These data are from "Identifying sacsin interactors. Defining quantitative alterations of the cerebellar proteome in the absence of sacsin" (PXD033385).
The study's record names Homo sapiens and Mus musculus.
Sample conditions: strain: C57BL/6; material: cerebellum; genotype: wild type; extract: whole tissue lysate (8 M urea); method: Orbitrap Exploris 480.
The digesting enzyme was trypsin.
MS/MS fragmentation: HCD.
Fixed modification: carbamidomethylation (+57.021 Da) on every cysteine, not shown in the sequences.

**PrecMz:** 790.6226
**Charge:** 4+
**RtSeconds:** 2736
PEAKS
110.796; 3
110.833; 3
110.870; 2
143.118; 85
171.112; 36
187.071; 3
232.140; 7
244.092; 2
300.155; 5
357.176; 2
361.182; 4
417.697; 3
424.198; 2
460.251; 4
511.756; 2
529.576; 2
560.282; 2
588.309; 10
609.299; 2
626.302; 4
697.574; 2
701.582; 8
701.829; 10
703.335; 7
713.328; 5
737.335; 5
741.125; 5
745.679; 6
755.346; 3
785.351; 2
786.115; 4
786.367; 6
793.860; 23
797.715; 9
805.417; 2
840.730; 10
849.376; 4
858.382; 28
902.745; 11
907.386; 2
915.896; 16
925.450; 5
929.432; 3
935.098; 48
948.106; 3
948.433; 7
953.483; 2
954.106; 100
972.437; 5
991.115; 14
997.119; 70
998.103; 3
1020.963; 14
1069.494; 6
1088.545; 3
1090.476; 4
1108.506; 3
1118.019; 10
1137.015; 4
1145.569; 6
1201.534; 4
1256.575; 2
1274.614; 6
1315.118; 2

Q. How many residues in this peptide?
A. Number of residues: 28.

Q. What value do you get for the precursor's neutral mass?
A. The calculation (m/z − 1.00728) × 4 returns 3158.461 Da.

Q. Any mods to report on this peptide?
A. None to report.

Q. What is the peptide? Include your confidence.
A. GLEGPWERPPPLDEPQRDGNSEDQVEGR (0.99)

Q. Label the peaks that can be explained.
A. a(2) at 143.118; b(2) at 171.112; EG internal at 187.071; y(2) at 232.140; DQ internal at 244.092; b(3) at 300.155; b(4) at 357.176; y(3) at 361.182; y(4) at 460.251; b(9)++ at 511.756; y(14)+++ at 529.576; b(10)++ at 560.282; y(5) at 588.309; y(6) at 703.335; y(19)+++ at 713.328; y(20)+++ at 745.679; y(14)-NH3++ at 785.351; precursor-H2O++++ at 786.115; precursor-NH3++++ at 786.367; y(14)++ at 793.860; y(21)+++ at 797.715; y(22)+++ at 840.730; y(15)-H2O++ at 849.376; y(15)++ at 858.382; y(23)+++ at 902.745; y(16)-NH3++ at 907.386; y(16)++ at 915.896; b(8) at 925.450; y(24)+++ at 935.098; y(25)+++ at 954.106; y(17)++ at 972.437; y(26)+++ at 997.119; y(18)++ at 1020.963; y(19)++ at 1069.494; y(10) at 1090.476; y(20)++ at 1118.019